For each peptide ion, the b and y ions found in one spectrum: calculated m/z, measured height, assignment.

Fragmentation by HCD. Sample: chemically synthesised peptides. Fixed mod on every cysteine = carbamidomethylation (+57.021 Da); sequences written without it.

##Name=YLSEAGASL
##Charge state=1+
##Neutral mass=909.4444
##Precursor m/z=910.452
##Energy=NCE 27
mz | abundance (%) | assignment
219.134 | 17 | y2
277.155 | 26 | b2
290.171 | 5 | y3
347.193 | 8 | y4
364.187 | 18 | b3
418.230 | 57 | y5
493.229 | 29 | b4
547.272 | 21 | y6
564.266 | 54 | b5
621.288 | 36 | b6
634.304 | 50 | y7
692.325 | 100 | b7
747.388 | 4 | y8
779.357 | 50 | b8
$$$$

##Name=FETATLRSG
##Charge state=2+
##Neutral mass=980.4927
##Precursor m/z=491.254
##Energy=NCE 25
mz | abundance (%) | assignment
163.071 | 2 | y2
267.156 | 1 | y5 2+
277.118 | 56 | b2
302.674 | 1 | y6 2+
319.172 | 5 | y3
353.198 | 3 | y7 2+
378.166 | 9 | b3
410.222 | 1 | b7 2+
417.719 | 1 | y8 2+
432.257 | 8 | y4
449.203 | 2 | b4
453.738 | 1 | b8 2+
533.304 | 25 | y5
550.251 | 1 | b5
604.341 | 24 | y6
663.335 | 1 | b6
705.389 | 100 | y7
819.436 | 1 | b7
834.432 | 9 | y8
$$$$

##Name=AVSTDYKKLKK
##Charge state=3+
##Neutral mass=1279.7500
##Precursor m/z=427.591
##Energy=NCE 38
mz | abundance (%) | assignment
147.113 | 100 | y1
171.113 | 78 | b2
275.208 | 58 | y2
388.292 | 40 | y3
404.276 | 35 | y6 2+
461.790 | 29 | y7 2+
512.313 | 23 | y8 2+
516.387 | 70 | y4
555.830 | 49 | y9 2+
644.482 | 47 | y5
807.545 | 50 | y6
922.572 | 51 | y7
1023.620 | 10 | y8
$$$$

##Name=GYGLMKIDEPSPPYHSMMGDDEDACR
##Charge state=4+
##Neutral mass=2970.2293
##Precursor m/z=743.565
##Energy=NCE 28
mz | abundance (%) | assignment
175.119 | 5 | y1
221.092 | 15 | b2
278.114 | 14 | b3
335.150 | 2 | y2
391.198 | 6 | b4
406.187 | 13 | y3
504.247 | 2 | b9 2+
521.214 | 14 | y4
552.773 | 3 | b10 2+
594.229 | 17 | y15 3+
596.289 | 5 | b11 2+
650.256 | 12 | y5
655.591 | 16 | y17 3+
712.255 | 5 | y12 2+
763.417 | 6 | b7
765.283 | 9 | y6
817.340 | 3 | y21 3+
817.682 | 5 | b22 3+
842.313 | 11 | y14 2+
861.020 | 6 | y22 3+
878.444 | 9 | b8
890.840 | 100 | y15 2+
917.722 | 29 | y24 3+
934.356 | 16 | y16 2+
937.332 | 15 | y8
982.882 | 14 | y17 2+
1007.487 | 28 | b9
1068.372 | 5 | y9
1104.917 | 4 | y19 2+
1161.459 | 3 | y20 2+
1191.571 | 10 | b11
1286.445 | 4 | y11
$$$$

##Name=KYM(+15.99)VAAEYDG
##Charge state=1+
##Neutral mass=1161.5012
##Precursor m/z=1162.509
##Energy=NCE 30
mz | abundance (%) | assignment
439.201 | 59 | b3
538.269 | 62 | b4
609.307 | 90 | b5
680.344 | 65 | b6
809.386 | 100 | b7
972.450 | 42 | b8
1087.476 | 44 | b9
$$$$

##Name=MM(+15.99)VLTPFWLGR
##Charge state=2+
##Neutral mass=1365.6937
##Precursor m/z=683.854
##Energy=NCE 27
mz | abundance (%) | assignment
175.119 | 2 | y1
232.140 | 9 | y2
279.083 | 81 | b2
345.224 | 6 | y3
378.152 | 61 | b3
491.236 | 14 | b4
531.304 | 4 | y4
592.283 | 10 | b5
618.334 | 4 | y10 2+
678.372 | 3 | y5
775.425 | 100 | y6
836.404 | 2 | b7
876.473 | 81 | y7
989.557 | 71 | y8
1088.625 | 83 | y9
1235.661 | 3 | y10
$$$$

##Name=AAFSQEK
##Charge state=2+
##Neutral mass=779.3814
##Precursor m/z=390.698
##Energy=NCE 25
mz | abundance (%) | assignment
143.081 | 30 | b2
147.113 | 7 | y1
276.155 | 4 | y2
290.150 | 1 | b3
319.661 | 24 | y5 2+
355.179 | 3 | y6 2+
404.214 | 4 | y3
491.246 | 39 | y4
638.314 | 100 | y5
709.352 | 21 | y6
$$$$

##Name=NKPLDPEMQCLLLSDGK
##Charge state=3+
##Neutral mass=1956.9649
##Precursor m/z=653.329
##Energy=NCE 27
mz | abundance (%) | assignment
147.113 | 12 | y1
204.134 | 23 | y2
243.145 | 23 | b2
319.161 | 21 | y3
333.184 | 5 | b6 2+
397.706 | 12 | b7 2+
406.193 | 68 | y4
453.242 | 8 | y8 2+
463.226 | 9 | b8 2+
517.271 | 8 | y9 2+
519.277 | 69 | y5
527.255 | 13 | b9 2+
568.309 | 55 | b5
582.791 | 22 | y10 2+
607.271 | 24 | b10 2+
632.361 | 94 | y6
663.813 | 9 | b11 2+
665.362 | 7 | b6
695.839 | 20 | y12 2+
720.355 | 12 | b12 2+
745.445 | 60 | y7
776.897 | 8 | b13 2+
794.404 | 100 | b7
858.421 | 36 | y15 2+
905.476 | 96 | y8
922.468 | 6 | y16 2+
925.445 | 22 | b8
1033.535 | 39 | y9
1053.503 | 13 | b9
1164.575 | 18 | y10
1390.671 | 7 | y12
$$$$

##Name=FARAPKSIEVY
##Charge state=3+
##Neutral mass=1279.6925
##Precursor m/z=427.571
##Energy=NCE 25
mz | abundance (%) | assignment
182.081 | 100 | y1
219.113 | 4 | b2
281.150 | 7 | y2
336.203 | 3 | b6 2+
375.214 | 5 | b3
379.719 | 3 | b7 2+
436.261 | 8 | b8 2+
446.251 | 8 | b4
500.782 | 41 | b9 2+
543.304 | 2 | b5
550.317 | 42 | b10 2+
671.399 | 14 | b6
758.431 | 5 | b7
871.515 | 3 | b8
1000.557 | 2 | b9
$$$$